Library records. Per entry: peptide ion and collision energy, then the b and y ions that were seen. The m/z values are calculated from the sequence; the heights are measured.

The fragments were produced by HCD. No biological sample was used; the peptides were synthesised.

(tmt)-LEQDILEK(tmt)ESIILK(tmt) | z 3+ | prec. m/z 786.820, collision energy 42
343.254: 6001 = b1
376.276: 10000 = y1
472.297: 6401 = b2
489.360: 6201 = y2
600.355: 1500 = b3
602.444: 3899 = y3
644.934: 1801 = y7++
709.455: 500 = y8++
714.429: 1801 = b8++
715.382: 9502 = b4
715.528: 1100 = y4
765.997: 900 = y9++
778.950: 2900 = b9++
802.560: 2300 = y5
822.466: 3799 = b10++
828.466: 2500 = b5
879.008: 2300 = b11++
880.053: 900 = y11++
931.603: 1300 = y6
935.551: 1801 = b12++
941.551: 1600 = b6
1008.603: 700 = y13++
1070.593: 1700 = b7

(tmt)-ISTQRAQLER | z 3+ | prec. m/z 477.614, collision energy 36
175.119: 10000 = y1
304.162: 1200 = y2
343.254: 2700 = b1
408.250: 2500 = b5++
417.246: 2800 = y3
430.286: 3401 = b2
443.769: 700 = b6++
450.754: 700 = y7++
501.278: 300 = y8++
507.798: 6499 = b7++
531.334: 3201 = b3
544.794: 3301 = y9++
545.304: 4099 = y4
564.340: 1899 = b8++
616.341: 8599 = y5
628.862: 7202 = b9++
659.393: 1801 = b4
1014.589: 300 = b7
1088.581: 300 = y9

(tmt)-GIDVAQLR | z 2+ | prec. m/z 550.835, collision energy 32
175.119: 9502 = y1
287.192: 600 = b1
288.203: 800 = y2
400.276: 1300 = b2
515.303: 10000 = b3
586.367: 9600 = y5
614.371: 4399 = b4
685.408: 6401 = b5
701.394: 1700 = y6
813.467: 7100 = b6
814.478: 2500 = y7
926.551: 4299 = b7

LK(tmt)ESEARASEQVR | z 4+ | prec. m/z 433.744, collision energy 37
175.119: 5801 = y1
274.187: 1500 = y2
402.246: 2200 = y3
423.233: 1000 = y7++
458.752: 10000 = y8++
471.349: 4600 = b2
523.273: 3201 = y9++
531.289: 1000 = y4
540.295: 6802 = y12+++
566.789: 7998 = y10++
618.321: 2100 = y5
631.310: 7002 = y11++
689.358: 4199 = y6

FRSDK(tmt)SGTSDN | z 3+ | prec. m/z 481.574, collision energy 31
133.061: 6699 = y1
248.088: 1400 = y2
304.177: 300 = b2
432.250: 1300 = b5++
475.766: 2200 = b6++
504.277: 3101 = b7++
506.236: 800 = b4
554.801: 3799 = b8++
598.317: 2700 = b9++
655.831: 10000 = b10++

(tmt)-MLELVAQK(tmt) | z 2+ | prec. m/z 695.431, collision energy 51
361.211: 10000 = b1
376.276: 2000 = y1
474.295: 5000 = b2
504.334: 700 = y2
603.337: 8799 = b3
674.440: 200 = y4
716.421: 1700 = b4
815.490: 300 = b5

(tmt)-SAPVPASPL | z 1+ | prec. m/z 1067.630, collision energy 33
229.155: 1700 = y2
316.187: 1000 = y3
317.202: 1500 = b1
387.224: 100 = y4
388.239: 5098 = b2
484.277: 2500 = y5
485.292: 2000 = b3
583.345: 200 = y6
584.361: 10000 = b4
680.398: 500 = y7
681.413: 200 = b5
751.435: 300 = y8
752.450: 1801 = b6
839.482: 2300 = b7

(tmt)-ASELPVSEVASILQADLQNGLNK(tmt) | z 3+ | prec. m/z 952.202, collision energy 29
301.207: 282 = b1
376.276: 4508 = y1
451.766: 282 = y6++
490.319: 6620 = y2
517.282: 1408 = b3
601.341: 141 = y9++
603.403: 1549 = y3
630.366: 10000 = b4
660.424: 6902 = y4
665.370: 282 = y10++
721.912: 423 = y11++
727.419: 282 = b5
774.467: 8453 = y5
826.487: 7043 = b6
902.526: 6338 = y6
913.519: 2536 = b7
1015.610: 3662 = y7
1042.562: 8735 = b8
1130.637: 7180 = y8
1141.630: 3944 = b9
1201.674: 6620 = y9
1212.667: 4367 = b10
1299.699: 3098 = b11
1329.732: 5072 = y10
1412.783: 2113 = b12
1442.816: 3944 = y11
1525.867: 1972 = b13
1555.901: 423 = y12
1642.932: 564 = y13
1653.926: 704 = b14
1713.970: 282 = y14
1724.963: 282 = b15
1839.990: 282 = b16
1953.074: 141 = b17

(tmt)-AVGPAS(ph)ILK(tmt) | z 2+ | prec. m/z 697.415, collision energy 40
301.207: 10000 = b1
376.276: 6201 = y1
400.276: 6299 = b2
457.297: 3999 = b3
489.360: 3101 = y2
554.350: 300 = b4
602.444: 1300 = y3
625.387: 1400 = b5

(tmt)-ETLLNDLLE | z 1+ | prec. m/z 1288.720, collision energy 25
359.213: 1100 = b1
460.260: 1300 = b2
573.345: 3201 = b3
686.429: 5498 = b4
800.472: 2700 = b5
915.498: 10000 = b6
930.514: 200 = y8
1028.583: 8501 = b7
1141.667: 9600 = b8

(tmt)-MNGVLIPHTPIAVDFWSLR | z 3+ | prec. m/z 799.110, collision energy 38
159.089: 200 = imm. W
175.119: 1100 = y1
288.203: 200 = y2
361.211: 500 = b1
475.254: 400 = b2
532.275: 1500 = b3
546.315: 500 = b8++
561.314: 200 = y4
596.839: 300 = b9++
631.344: 6401 = b4
708.383: 3101 = y5
744.428: 10000 = b5
823.410: 700 = y6
857.512: 6899 = b6
922.478: 700 = y7
993.515: 1300 = y8
1106.599: 400 = y9
1203.652: 5801 = y10
1304.700: 1100 = y11
1441.759: 300 = y12
1538.811: 400 = y13